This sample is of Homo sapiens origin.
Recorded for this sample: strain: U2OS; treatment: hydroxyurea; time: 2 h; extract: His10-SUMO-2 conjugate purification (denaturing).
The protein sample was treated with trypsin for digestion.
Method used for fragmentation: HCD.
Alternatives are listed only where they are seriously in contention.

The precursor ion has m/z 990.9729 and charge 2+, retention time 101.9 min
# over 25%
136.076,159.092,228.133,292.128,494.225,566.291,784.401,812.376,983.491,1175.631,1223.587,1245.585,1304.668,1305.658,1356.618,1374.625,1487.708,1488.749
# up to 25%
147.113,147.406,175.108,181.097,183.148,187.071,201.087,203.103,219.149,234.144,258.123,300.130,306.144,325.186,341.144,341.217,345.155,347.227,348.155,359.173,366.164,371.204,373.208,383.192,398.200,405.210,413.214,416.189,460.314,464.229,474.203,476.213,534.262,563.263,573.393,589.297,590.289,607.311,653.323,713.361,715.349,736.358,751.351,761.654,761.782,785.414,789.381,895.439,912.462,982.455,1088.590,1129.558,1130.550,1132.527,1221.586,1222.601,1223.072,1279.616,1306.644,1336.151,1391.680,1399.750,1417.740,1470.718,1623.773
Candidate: TTYQIEN(deam)FAQAFGSQFK, secure
Modifications: deamidation on N7
Formula: C91H129N21O29
Theoretical neutral mass: 1979.9265 Da
Mass error: +2.4 ppm
Share of listed intensity explained: 50%
Cleavages seen: 12 of 16
Order taken from the database: G13-F16
Ions assigned: 147.113 y1 +K | 566.291 y5 | 713.361 y6 +F | 784.401 y7 +A | 912.462 y8 +Q | 983.491 y9 +A | 1130.550 y10 +F | 1245.585 y11 +N(deam) | 1374.625 y12 +E | 1487.708 y13 +I | 203.103 b2 +TT | 366.164 b3 +Y | 494.225 b4 +Q | 607.311 b5 +I | 736.358 b6 +E | 405.210 y3-17 | 895.439 y8-17 | 1356.618 y12-18 | 1470.718 y13-17 | 348.155 b3-18 | 476.213 b4-18 | 589.297 b5-18 | 590.289 b5-17 | 175.108 a2 | 982.455 precursor-17^2 | 292.128 int(YQ) | 136.076 immonium Y